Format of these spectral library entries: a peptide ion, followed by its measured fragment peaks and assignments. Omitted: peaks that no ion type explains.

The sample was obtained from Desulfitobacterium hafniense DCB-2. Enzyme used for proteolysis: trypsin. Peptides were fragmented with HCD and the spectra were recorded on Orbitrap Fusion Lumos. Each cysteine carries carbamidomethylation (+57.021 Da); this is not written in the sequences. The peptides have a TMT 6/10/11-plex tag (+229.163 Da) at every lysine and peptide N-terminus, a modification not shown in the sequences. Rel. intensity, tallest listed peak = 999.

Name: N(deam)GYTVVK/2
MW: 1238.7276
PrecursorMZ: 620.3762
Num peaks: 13
136.077 203 imm Y
230.172 908 whole tag
345.201 999 b1
376.280 518 y1
475.349 244 y2
537.290 60 a3
565.286 63 b3
574.418 125 y3
666.334 145 b4
737.411 152 a5
765.405 165 b5
864.472 138 b6
895.554 594 y6
Confidence in the match: near certain, 98%

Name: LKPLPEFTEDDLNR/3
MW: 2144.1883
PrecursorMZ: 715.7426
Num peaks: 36
120.082 74 imm F
158.094 61 y1-NH3
175.120 277 y1
199.109 90 int PE-CO
227.104 166 int PE
230.172 999 whole tag
272.138 118 y2-NH3
289.164 59 y2
315.262 177 a1
343.257 254 b1
350.763 441 b2++
374.174 65 int PEF
385.223 56 y3-NH3
399.290 98 b3++
402.249 548 y3
455.832 488 b4++
517.277 390 y4
568.880 310 b6++
632.305 143 y5
642.415 100 b7++
672.522 70 a2
700.518 209 b2
761.348 109 y6
814.975 55 b10++
815.476 66 b10++ M+1
862.396 175 y7
872.488 100 b11++
872.990 159 b11++ M+1
882.661 104 a4
910.656 128 b4
1009.465 257 y8
1138.508 118 y9
1218.541 66 y10-NH3
1235.562 449 y10
1445.699 248 y12
1446.702 295 y12 M+1
Confidence in the match: near certain, 99%

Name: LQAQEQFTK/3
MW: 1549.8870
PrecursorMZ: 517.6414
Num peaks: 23
101.072 144 imm Q
102.056 127 imm E
120.082 474 imm F
230.172 999 whole tag
240.100 129 int QE-H2O
258.111 68 int QE
315.262 164 a1
343.258 414 b1
376.279 809 y1
443.321 78 a2
471.317 826 b2
477.328 727 y2
514.360 105 a3
525.328 128 b3-NH3
542.355 509 b3
606.387 81 y3-H2O
624.398 512 y3
642.420 105 a4
670.415 415 b4
735.431 120 y4-NH3
752.457 82 y4
799.458 192 b5
927.518 72 b6
Confidence in the match: near certain, 99%

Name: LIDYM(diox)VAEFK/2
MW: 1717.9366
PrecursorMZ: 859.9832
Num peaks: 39
120.082 13 imm F
136.077 34 imm Y
230.172 999 whole tag
251.105 24 int DY-CO
263.108 19 int M(diox)V
279.100 14 int DY
315.262 285 a1
327.104 51 int YM(diox)
343.257 468 b1
376.279 223 y1
426.172 14 int YM(diox)V
428.347 54 a2
442.131 81 int DYM(diox)
456.342 165 b2
497.211 15 int YM(diox)VA
523.348 285 y2
541.200 20 int DYM(diox)V
555.216 39 int IDYM(diox)
571.370 545 b3
634.381 22 y3-H2O
652.391 147 y3
706.439 43 a4
723.429 186 y4
734.434 166 b4
822.498 89 y5
869.469 32 a5
897.465 443 b5
968.539 90 a6
985.529 68 y6
996.534 174 b6
1039.576 24 a7
1067.571 186 b7
1148.593 179 y7
1168.618 41 a8
1196.614 157 b8
1263.620 129 y8
1315.685 14 a9
1343.684 40 b9
1376.703 121 y9
Confidence in the match: very likely, 90%

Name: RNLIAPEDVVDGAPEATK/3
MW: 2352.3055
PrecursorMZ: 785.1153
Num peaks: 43
187.109 44 int DV-CO
199.109 151 int PE-CO
215.104 44 int DV
227.104 183 int PE
230.172 367 whole tag
298.142 53 int APE
342.132 159 int PED
363.748 52 b4++
376.279 282 y1
387.735 45 y5++
399.267 80 b5++
413.170 47 int APED
441.202 47 int PEDV
477.327 188 y2
512.316 77 b7++
548.365 404 y3
560.824 34 b8-H2O++
569.829 999 b8++
585.406 38 a3
596.376 76 b3-NH3
613.403 56 b3
619.365 135 b9++
659.399 36 y4-H2O
677.408 181 y4
698.492 62 a4
709.462 122 b4-NH3
726.411 114 b11++
726.488 90 b4
754.923 59 b12++
769.531 105 a5
774.462 466 y5
780.498 119 b5-NH3
797.526 119 b5
845.500 37 y6
902.521 100 y7
1017.548 97 y8
1120.635 47 b8-H2O
1121.623 75 b8-NH3
1138.651 351 b8
1237.717 74 b9
1451.814 52 b11
1452.817 61 b11 M+1
1508.834 34 b12
Confidence in the match: near certain, 99%